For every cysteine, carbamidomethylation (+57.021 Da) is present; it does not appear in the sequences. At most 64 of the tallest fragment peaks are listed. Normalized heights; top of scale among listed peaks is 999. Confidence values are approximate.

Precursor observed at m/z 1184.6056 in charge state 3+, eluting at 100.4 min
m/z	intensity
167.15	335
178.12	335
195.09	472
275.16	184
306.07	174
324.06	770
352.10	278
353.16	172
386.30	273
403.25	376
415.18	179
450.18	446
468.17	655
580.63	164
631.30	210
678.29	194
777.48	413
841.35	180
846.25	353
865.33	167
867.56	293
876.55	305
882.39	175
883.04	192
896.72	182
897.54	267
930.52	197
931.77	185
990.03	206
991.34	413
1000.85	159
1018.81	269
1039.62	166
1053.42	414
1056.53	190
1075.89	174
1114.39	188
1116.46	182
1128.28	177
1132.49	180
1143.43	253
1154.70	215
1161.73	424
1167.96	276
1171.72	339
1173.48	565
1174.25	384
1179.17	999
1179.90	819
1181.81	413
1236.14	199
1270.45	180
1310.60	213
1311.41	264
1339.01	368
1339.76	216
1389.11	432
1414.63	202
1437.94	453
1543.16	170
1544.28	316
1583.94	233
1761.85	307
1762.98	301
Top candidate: GHEGSPLVVGNIMYVHTPFPNIVYALDLDQGAK
Reliability: 0.90
PTMs: none
Chemical formula: C162H247N41O47S
Theoretical neutral mass: 3550.7919 Da
Precursor error: +0.9 ppm
Backbone bonds with an ion: 13 of 32
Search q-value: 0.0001
Fragment annotation:
| m/z | ion |
|---|---|
| 167.15 | a2 |
| 195.09 | b2 |
| 275.16 | y3 |
| 306.07 | b3-H2O |
| 324.06 | b3 |
| 386.30 | y4-NH3 |
| 403.25 | y4 |
| 450.18 | b5-H2O |
| 468.17 | b5 |
| 631.30 | y6 |
| 678.29 | b7 |
| 777.48 | b8 or b15^2 |
| 846.25 | b16^2 |
| 876.55 | b9 |
| 896.72 | b17^2 |
| 930.52 | y9 |
| 1018.81 | b19^2 |
| 1171.72 | b22-H2O^2 |
| 1310.60 | y23^2 |
| 1339.01 | y24^2 |
| 1437.94 | y26^2 |
| 1543.16 | y28^2 |

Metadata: Sample: Methylorubrum extorquens PA1. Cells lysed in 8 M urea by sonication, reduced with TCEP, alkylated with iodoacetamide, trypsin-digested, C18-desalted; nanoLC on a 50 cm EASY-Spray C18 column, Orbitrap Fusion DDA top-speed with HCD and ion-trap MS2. Experimental condition: strain: PA1; material: bacterial cells; setting: in planta (Arabidopsis thaliana phyllosphere). Digest: trypsin. Data were collected with HCD fragmentation on Orbitrap Fusion. Expect fragment mass errors of up to 0.5 m/z.